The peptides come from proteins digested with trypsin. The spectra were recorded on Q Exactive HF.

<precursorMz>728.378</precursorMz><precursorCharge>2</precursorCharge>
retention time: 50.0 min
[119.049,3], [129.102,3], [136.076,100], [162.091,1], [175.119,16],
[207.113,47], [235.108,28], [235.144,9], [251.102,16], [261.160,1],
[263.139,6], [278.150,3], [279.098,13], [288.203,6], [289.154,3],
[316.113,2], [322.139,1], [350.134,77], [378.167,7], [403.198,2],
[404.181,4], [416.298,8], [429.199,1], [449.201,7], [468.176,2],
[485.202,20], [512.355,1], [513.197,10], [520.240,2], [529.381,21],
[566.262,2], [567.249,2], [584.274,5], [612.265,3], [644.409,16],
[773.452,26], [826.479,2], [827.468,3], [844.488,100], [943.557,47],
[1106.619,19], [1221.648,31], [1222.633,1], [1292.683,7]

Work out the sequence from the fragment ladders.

The precursor at m/z 728.378 with charge 2+ has a neutral mass of 1454.741 Da.

In the y series, reading runs from the C-terminus and begins at water plus a proton (19.018):
y1 175.119: +156.101 = R
y2 288.203: +113.084 = L/I
y3 416.298: +128.095 = K
y4 529.381: +113.083 = L/I
y5 644.409: +115.028 = D
y6 773.452: +129.043 = E
y7 844.488: +71.036 = A
y8 943.557: +99.069 = V
y9 1106.619: +163.062 = Y
y10 1221.648: +115.029 = D
y11 1292.683: +71.035 = A
The whole peptide (MH+) lies 163.07 above the last y ion, matching Y

Stepping through the b ions from the N-terminus, beginning from a proton (1.007):
b2 235.108: +234.101 = a gap that may be A + Y, or F + S, or H + P (this step gives no order)
b3 350.134: +115.026 = D
b4 513.197: +163.063 = Y
b5 612.265: +99.068 = V

The spectrum matches YADYVAEDIKIR, whose calculated mass is 1454.741 Da. Caveat: nothing in these steps tells L from I.

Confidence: almost certain, 99%
Labelled peaks: 844.488 -> y7, 136.076 -> imm(Y), 350.134 -> b3, 207.113 -> a2, 943.557 -> y8, 1221.648 -> y10, 235.108 -> b2, 773.452 -> y6, 529.381 -> y4, 485.202 -> a4, 1106.619 -> y9, 644.409 -> y5, 251.102 -> DY-28 internal, 175.119 -> y1, 279.098 -> DY internal, 513.197 -> b4, 235.144 -> YV-28 internal, 416.298 -> y3, 449.201 -> ADYV internal, 1292.683 -> y11, 378.167 -> DYV internal, 288.203 -> y2, 263.139 -> YV internal, 584.274 -> a5, 827.468 -> y7-17, 612.265 -> b5, 316.113 -> AED internal, 826.479 -> y7-18, 429.199 -> AEDI internal, 512.355 -> y4-17, 322.139 -> a3